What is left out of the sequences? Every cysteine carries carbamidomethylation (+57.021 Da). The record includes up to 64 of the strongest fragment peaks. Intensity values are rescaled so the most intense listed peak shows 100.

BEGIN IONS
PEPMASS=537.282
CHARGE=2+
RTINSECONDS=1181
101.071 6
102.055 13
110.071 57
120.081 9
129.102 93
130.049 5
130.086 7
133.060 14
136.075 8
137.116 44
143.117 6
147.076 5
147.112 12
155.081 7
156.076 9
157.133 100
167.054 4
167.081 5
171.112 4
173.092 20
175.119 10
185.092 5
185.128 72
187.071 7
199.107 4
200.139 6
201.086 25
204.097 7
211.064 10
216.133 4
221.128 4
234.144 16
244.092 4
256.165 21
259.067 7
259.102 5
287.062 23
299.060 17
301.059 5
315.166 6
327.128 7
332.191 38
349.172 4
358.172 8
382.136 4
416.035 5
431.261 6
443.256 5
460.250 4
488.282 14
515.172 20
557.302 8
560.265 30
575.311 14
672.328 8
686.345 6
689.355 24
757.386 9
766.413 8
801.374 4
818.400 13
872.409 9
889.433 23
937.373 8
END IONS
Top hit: ALAENSGVKAN (99%)
Mods: none; Chemical formula: C44H76N14O17; Theoretical neutral mass: 1072.5513 Da; Bonds covered: 9 of 10; From protein: T-complex protein 1 subunit theta (CCT8, P50990); Protein positions: 451-461; Measured neutral mass: 1072.549 Da; Residues the ladder does not order: A1-L2
Peak identities:
| m/z | ion |
|---|---|
| 102.055 | imm E |
| 133.060 | y1 |
| 157.133 | a2 |
| 173.092 | int AE-CO |
| 185.128 | b2 |
| 187.071 | y2-NH3 |
| 200.139 | int KA |
| 201.086 | int AE |
| 204.097 | y2 |
| 244.092 | int EN |
| 256.165 | b3 |
| 259.102 | int NSG |
| 315.166 | y3-NH3 |
| 332.191 | y3 |
| 358.172 | int NSGV |
| 431.261 | y4 |
| 488.282 | y5 |
| 557.302 | y6-H2O |
| 575.311 | y6 |
| 672.328 | y7-NH3 |
| 689.355 | y7 |
| 801.374 | y8-NH3 |
| 818.400 | y8 |
| 872.409 | y9-NH3 |
| 889.433 | y9 |

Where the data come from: Species: Homo sapiens. Sample details: material: cell lysate; method: SILAC, Q Exactive; silac pair: MCF-10A vs MCF-7. Spectra were acquired by HCD fragmentation.